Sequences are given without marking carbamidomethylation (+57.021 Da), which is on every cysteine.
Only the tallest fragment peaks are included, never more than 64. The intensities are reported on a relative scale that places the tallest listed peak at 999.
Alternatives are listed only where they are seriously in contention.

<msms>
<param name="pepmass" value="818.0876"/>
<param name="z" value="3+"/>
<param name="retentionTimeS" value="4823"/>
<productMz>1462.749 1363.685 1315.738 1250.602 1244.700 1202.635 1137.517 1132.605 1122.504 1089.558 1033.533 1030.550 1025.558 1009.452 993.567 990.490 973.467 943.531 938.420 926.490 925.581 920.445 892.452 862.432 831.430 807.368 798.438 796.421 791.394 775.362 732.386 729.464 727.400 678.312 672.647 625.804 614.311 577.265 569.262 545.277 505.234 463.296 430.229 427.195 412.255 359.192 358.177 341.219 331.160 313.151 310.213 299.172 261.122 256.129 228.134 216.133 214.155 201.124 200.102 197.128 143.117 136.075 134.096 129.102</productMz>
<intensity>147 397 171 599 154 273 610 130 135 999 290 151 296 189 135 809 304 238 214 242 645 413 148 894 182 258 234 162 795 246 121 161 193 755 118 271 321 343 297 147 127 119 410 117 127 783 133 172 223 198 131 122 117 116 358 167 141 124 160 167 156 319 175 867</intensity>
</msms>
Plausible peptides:
1) DSKPPYSYAQLIVQAITM(+15.99)APDK (0.99)
Modified residues: oxidation on M18
Elemental formula: C110H174N26O35S
Error: +2.2 ppm
Intensity explained: 75%
Bond coverage: 14 of 21
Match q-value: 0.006
Protein match: Forkhead box protein K2 (FOXK2, Q01167)
Location: 256-277
Taxon: Homo sapiens
Observed mass: 2451.241 Da
Order taken from the database: D1-K3, P4-S7, P20-K22
Fragment matches: 359.192 is y3 +PDK; 430.229 is y4 +A; 577.265 is y5 +M(+15.99); 678.312 is y6 +T; 791.394 is y7 +I; 862.432 is y8 +A; 990.490 is y9 +Q; 1089.558 is y10 +V; 545.277 is y10(2+); 1202.635 is y11 +I; 331.160 is b3 +DSK; 775.362 is b7; 938.420 is b8 +Y; 1009.452 is b9 +A; 505.234 is b9(2+); 1137.517 is b10 +Q; 569.262 is b10(2+); 1250.602 is b11 +L; 625.804 is b11(2+); 1363.685 is b12 +I; 1462.749 is b13 +V; 831.430 is b15(2+) +QA; 129.102 is y1-18; 614.311 is y6-64; 727.400 is y7-64; 798.438 is y8-64; 926.490 is y9-64; 973.467 is y9-17; 1025.558 is y10-64; 313.151 is b3-18; 200.102 is internal AQ; 216.133 is internal SK; 228.134 is internal VQ; 261.122 is internal PY; 299.172 is internal VQA; 341.219 is internal IVQ; 358.177 is internal PPY; 412.255 is internal IVQA; 136.075 is imm Y

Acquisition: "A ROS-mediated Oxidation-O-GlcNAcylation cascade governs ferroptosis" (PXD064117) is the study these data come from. Organism(s): Homo sapiens. Proteolysis was carried out with trypsin. Spectra from Orbitrap Fusion Lumos, fragmentation method HCD.